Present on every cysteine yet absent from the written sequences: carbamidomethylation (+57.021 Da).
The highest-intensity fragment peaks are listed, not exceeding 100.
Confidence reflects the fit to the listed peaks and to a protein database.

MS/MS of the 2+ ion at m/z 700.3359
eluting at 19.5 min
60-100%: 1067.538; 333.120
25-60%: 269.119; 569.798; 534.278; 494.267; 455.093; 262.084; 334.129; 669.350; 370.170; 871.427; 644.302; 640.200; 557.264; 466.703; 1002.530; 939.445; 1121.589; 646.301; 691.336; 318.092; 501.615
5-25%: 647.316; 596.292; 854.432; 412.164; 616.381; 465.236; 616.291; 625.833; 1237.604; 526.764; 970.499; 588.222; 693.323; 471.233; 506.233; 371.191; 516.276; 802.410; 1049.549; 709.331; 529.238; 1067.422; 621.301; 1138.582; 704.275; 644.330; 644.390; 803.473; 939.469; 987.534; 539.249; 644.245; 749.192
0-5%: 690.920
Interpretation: M[Oxidation]NAPVNLSSDAHK (very high)
Chemical formula: C57H94N18O21S
Calculated monoisotopic mass: 1398.6562 Da
Explained intensity: 37%
Backbone bonds with an ion: 6 of 12
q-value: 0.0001
Precursor neutral mass: 1398.657 Da
Order not fixed by the main ion series: M1-N2, N6-L7, S9-K13
Fragment ions: 557.26 -> y(5), 644.30 -> y(6), 871.43 -> y(8), 970.50 -> y(9), 1067.54 -> y(10), 534.28 -> y(10)++, 1138.58 -> y(11), 569.80 -> y(11)++, 262.08 -> b(2), 333.12 -> b(3), 529.24 -> b(5), 539.25 -> y(5)-H2O, 1049.55 -> y(10)-H2O, 412.16 -> b(4)-H2O, 691.34 -> precursor-H2O++

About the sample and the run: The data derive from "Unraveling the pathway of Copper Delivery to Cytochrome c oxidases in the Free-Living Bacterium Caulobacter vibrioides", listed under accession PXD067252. Taxon: Caulobacter vibrioides NA1000. Conditions of this sample: strain: NA1000; material: whole cells. The protein sample was treated with trypsin for digestion. Acquired on timsTOF Pro.